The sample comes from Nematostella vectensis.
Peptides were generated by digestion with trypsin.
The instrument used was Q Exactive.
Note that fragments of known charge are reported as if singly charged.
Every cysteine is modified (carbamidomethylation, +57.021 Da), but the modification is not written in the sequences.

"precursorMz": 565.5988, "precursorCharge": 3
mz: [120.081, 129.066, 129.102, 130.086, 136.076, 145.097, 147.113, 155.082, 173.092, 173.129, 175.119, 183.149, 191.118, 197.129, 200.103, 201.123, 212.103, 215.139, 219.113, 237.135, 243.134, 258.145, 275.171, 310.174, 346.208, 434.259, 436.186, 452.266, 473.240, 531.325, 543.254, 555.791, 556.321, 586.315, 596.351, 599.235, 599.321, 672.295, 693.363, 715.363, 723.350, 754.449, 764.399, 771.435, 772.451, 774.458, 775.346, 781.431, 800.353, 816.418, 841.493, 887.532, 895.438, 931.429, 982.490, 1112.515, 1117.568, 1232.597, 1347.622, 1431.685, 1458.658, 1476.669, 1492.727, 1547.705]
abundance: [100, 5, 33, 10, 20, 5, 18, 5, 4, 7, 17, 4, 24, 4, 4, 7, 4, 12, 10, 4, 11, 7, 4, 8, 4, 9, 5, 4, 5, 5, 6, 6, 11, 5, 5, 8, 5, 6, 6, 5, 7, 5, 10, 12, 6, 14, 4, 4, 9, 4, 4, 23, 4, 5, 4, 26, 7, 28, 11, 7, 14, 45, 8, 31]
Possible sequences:
1. FAEDDRIEQMNAQK, 99%
PTMs: none
Calculated mass: 1693.7730 Da
Error: +0.9 ppm
Share of listed intensity explained: 52%
Protein match: Meiosis-specific nuclear structural protein 1 (NEMVEDRAFT_v1g176892, A7REQ0)
Protein positions: 383-396
Neutral mass: 1693.775 Da
Residues whose order the peaks leave open: R6-N11
Annotation:
120.081	imm. F
1476.669	y12
129.102	y1-H2O
1547.705	y13
1232.597	y10
191.118	a2
147.113	y1
1458.658	y12-H2O
215.139	int IE-CO
243.134	int IE
1347.622	y11
130.086	y1-NH3
219.113	b2
258.145	y2-NH3
1117.568	y9
346.208	y3
200.103	int AQ
275.171	y2